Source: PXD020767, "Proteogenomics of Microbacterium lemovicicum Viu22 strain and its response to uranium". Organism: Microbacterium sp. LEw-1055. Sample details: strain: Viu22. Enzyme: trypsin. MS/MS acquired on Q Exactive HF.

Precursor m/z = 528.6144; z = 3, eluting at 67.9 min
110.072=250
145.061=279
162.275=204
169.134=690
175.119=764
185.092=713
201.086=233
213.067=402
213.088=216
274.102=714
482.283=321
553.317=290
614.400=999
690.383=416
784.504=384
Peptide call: PDPVDSALVHALHGR - good, 90%
PTMs: none
Molecular formula: C69H110N22O21
Monoisotopic mass: 1582.8216 Da
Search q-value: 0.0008
Precursor neutral mass: 1582.821 Da
Fragment annotation: y1 at 175.12, DSA internal at 274.10, a2 at 185.09, y6 at 690.38, y4 at 482.28, y5 at 553.32, imm. H at 110.07, b2 at 213.09